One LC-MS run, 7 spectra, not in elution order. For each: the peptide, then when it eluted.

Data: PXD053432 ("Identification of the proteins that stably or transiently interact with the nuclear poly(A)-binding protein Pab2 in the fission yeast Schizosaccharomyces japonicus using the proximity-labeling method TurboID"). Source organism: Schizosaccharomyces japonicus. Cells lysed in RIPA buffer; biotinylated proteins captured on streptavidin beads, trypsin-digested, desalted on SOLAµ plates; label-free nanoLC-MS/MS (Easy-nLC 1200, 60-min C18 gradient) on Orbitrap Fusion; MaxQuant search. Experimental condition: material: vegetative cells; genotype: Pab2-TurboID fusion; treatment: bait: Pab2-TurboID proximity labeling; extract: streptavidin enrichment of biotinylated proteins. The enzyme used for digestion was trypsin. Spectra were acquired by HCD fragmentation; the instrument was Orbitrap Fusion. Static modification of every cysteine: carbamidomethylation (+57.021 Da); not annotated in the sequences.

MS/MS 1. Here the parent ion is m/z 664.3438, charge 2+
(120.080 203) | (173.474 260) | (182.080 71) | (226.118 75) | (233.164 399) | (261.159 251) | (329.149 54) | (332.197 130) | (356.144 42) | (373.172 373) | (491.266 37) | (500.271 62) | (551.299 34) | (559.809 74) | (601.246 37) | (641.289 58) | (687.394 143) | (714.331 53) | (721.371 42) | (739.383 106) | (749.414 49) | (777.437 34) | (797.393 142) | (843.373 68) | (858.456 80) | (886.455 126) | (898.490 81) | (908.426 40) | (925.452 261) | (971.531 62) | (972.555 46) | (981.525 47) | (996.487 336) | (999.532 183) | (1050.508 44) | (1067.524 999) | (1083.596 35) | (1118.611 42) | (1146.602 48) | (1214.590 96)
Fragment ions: imm(F) = 120.08 | y1+ = 182.08 | a2+ = 233.16 | b2+ = 261.16 | y2+ = 329.15 | b3+ = 332.20 | b9-H2O++ = 491.27 | b9++ = 500.27 | y5+ = 641.29 | b6+ = 687.39 | y6+ = 797.39 | b8+ = 898.49 | y7-NH3+ = 908.43 | y7+ = 925.45 | b9-H2O+ = 981.53 | y8+ = 996.49 | b9+ = 999.53 | y9-NH3+ = 1050.51 | y9+ = 1067.52 | a10+ = 1118.61 | b10+ = 1146.60 | y10+ = 1214.59
Putative IDs:
#1 LFAAQRPNTFY [99%]
Recorded at 40.4 min

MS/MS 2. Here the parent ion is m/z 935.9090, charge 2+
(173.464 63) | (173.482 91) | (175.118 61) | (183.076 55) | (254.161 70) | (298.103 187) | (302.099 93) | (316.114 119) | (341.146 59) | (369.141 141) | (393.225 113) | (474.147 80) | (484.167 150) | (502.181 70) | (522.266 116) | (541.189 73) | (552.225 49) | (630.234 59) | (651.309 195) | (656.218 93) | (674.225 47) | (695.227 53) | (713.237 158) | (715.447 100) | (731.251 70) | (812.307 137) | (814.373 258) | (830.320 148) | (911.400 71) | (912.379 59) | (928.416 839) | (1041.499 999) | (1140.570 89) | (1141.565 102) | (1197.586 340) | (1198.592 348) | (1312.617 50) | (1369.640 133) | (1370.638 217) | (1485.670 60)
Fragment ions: y1+ = 175.12 | b2-H2O+ = 183.08 | b3-H2O+ = 298.10 | internal DAD = 302.10 | b3+ = 316.11 | b4-H2O+ = 369.14 | y3+ = 393.23 | b5-H2O+ = 484.17 | b5+ = 502.18 | y4+ = 522.27 | b6-H2O+ = 541.19 | y5+ = 651.31 | b7-H2O+ = 656.22 | b7+ = 674.23 | b8-H2O+ = 713.24 | b8+ = 731.25 | b9-H2O+ = 812.31 | y6+ = 814.37 | b9+ = 830.32 | y7+ = 928.42 | y8+ = 1041.50 | y9+ = 1140.57 | y9+ isotope = 1141.57 | y10+ = 1197.59 | y10+ isotope = 1198.59 | y11+ = 1312.62 | y12+ = 1369.64 | y12+ isotope = 1370.64
Putative IDs:
#1 EADADGDGVINYEEFAR [99%]
Recorded at 43.9 min

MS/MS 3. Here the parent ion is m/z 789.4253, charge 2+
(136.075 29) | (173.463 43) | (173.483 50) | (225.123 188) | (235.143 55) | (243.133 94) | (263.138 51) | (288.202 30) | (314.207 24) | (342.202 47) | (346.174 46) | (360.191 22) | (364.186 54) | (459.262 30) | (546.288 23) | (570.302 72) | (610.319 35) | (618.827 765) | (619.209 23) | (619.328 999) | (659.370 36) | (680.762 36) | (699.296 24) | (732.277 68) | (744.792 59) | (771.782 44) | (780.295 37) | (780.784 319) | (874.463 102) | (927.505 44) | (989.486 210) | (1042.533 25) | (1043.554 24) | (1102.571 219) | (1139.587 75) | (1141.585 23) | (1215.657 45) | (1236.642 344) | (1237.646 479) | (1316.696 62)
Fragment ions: b2-H2O+ = 225.12 | b2+ = 243.13 | y2+ = 288.20 | a3+ = 314.21 | b3+ = 342.20 | y9++ = 570.30 | y10-NH3++ = 610.32 | y10++ = 618.83 | y10++ isotope = 619.33 | y7+ = 927.51 | y8+ = 1042.53 | y9+ = 1139.59 | y10+ = 1236.64 | y10+ isotope = 1237.65
Putative IDs:
#1 [+42.0106]-SLVPPDNFQHILR [99%]
Recorded at 51.9 min

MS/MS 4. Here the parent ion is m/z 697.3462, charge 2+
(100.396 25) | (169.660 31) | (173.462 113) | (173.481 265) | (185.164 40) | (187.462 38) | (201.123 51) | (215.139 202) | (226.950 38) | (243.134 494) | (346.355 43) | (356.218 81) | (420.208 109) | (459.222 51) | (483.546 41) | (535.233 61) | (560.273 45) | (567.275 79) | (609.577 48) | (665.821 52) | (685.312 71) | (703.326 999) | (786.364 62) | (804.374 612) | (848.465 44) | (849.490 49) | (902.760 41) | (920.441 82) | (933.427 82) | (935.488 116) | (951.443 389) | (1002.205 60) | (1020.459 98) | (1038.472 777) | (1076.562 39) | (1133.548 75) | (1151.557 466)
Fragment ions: internal LS = 201.12 | a2+ = 215.14 | b2+ = 243.13 | b3+ = 356.22 | y4+ = 420.21 | y5+ = 535.23 | y11-H2O++ = 567.28 | y7-H2O+ = 685.31 | y7+ = 703.33 | y8-H2O+ = 786.36 | y8+ = 804.37 | y9-H2O+ = 933.43 | y9+ = 951.44 | y10-H2O+ = 1020.46 | y10+ = 1038.47 | y11-H2O+ = 1133.55 | y11+ = 1151.56
Putative IDs:
#1 LELSFTPADGSEK [99%]
Recorded at 40.2 min

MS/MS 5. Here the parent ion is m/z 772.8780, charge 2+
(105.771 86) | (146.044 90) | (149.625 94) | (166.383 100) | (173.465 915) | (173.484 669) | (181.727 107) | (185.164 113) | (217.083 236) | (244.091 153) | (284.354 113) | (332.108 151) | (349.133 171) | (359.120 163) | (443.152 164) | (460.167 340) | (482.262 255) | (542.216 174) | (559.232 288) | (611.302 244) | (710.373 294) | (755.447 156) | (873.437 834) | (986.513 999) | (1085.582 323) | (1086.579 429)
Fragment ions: b2+ = 217.08 | internal DQ = 244.09 | b3+ = 332.11 | internal DDQ = 359.12 | b4+ = 460.17 | y4+ = 482.26 | b5-NH3+ = 542.22 | b5+ = 559.23 | y5+ = 611.30 | y6+ = 710.37 | y7+ = 873.44 | y8+ = 986.51 | y9+ = 1085.58 | y9+ isotope = 1086.58
Putative IDs:
#1 TDDQVLYVEYTAK [99%]
Recorded at 39.1 min

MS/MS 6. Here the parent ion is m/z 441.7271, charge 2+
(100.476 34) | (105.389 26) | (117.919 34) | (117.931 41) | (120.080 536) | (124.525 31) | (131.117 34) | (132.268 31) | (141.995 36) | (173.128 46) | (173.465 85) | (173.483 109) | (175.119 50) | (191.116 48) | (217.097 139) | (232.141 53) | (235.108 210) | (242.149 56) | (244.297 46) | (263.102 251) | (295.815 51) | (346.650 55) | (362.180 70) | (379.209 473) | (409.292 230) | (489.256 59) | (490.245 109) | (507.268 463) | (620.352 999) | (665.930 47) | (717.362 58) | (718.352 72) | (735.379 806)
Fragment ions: imm(F) = 120.08 | y1+ = 175.12 | y2+ = 232.14 | a2+ = 235.11 | internal LQ = 242.15 | b2+ = 263.10 | y3-NH3+ = 362.18 | y3+ = 379.21 | y4-H2O+ = 489.26 | y4-NH3+ = 490.25 | y4+ = 507.27 | y5+ = 620.35 | y6-H2O+ = 717.36 | y6-NH3+ = 718.35 | y6+ = 735.38
Putative IDs:
#1 FDLQFGR [99%]
Recorded at 41.4 min

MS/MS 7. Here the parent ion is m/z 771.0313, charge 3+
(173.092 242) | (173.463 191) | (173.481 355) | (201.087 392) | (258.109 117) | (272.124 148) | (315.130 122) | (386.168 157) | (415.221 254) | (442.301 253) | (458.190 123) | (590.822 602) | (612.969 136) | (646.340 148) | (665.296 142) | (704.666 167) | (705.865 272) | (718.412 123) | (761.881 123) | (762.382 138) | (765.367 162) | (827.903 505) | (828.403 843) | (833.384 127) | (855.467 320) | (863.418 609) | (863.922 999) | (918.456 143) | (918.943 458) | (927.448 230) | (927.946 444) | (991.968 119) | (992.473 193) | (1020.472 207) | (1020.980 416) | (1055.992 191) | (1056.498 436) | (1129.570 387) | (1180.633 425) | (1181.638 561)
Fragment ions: a2+ = 173.09 | b2+ = 201.09 | internal EQ = 258.11 | b3+ = 272.12 | internal GEQ = 315.13 | internal AGEQ = 386.17 | y4+ = 442.30 | b5+ = 458.19 | y10++ = 590.82 | y11-H2O++ = 646.34 | y12++ = 705.87 | y6+ = 718.41 | y14++ = 827.90 | y14++ isotope = 828.40 | y7+ = 855.47 | y15++ = 863.42 | y15++ isotope = 863.92 | y16-NH3++ = 918.94 | y16++ = 927.45 | y16++ isotope = 927.95 | y17++ = 991.97 | y17++ isotope = 992.47 | y18++ = 1020.47 | y18++ isotope = 1020.98 | y19++ = 1055.99 | y19++ isotope = 1056.50 | y10+ = 1180.63 | y10+ isotope = 1181.64
Putative IDs:
#1 AEAGEQADETEPEVHFEPVVK [99%]
Recorded at 36.4 min